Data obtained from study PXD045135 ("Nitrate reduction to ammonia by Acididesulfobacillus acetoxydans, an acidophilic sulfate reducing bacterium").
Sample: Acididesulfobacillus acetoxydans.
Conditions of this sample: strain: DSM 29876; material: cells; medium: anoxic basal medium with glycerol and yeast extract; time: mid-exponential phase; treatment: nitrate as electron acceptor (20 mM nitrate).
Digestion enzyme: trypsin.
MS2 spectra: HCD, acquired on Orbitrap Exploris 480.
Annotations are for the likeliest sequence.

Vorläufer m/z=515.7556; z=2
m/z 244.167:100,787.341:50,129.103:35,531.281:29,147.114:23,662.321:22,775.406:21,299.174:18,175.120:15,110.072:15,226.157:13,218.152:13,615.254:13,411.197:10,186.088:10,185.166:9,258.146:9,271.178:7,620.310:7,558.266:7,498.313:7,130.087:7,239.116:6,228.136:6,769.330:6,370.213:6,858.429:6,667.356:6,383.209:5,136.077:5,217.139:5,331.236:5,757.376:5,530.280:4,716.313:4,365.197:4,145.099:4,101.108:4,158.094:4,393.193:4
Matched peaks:
m/z 147.114: y1 +K
m/z 244.167: y2 +P
m/z 620.310: y5 +FND
m/z 757.376: y6 +H
m/z 858.429: y7 +T
m/z 411.197: b4
m/z 558.266: b5 +F
m/z 787.341: b7 +ND
m/z 129.103: y1-H2O
m/z 130.087: y1-NH3
m/z 226.157: y2-H2O
m/z 393.193: b4-H2O
m/z 769.330: b7-H2O
m/z 145.099: a2
m/z 239.116: TH internal
m/z 101.108: immonium K
m/z 110.072: immonium H
Best match: ATTHFNDPK
ID confidence: secure, 99%
Modified residues: none; Theoretical neutral mass: 1029.4880 Da; Share of listed intensity explained: 57%; Protein match: Pyridoxal 5'-phosphate synthase subunit PdxS (pdxS, A0A8S0XAI0); Location: 254-262; Measured neutral mass: 1029.497 Da; Specificity: one end was not made by the enzyme; Order taken from the database: A1-T2, N6-D7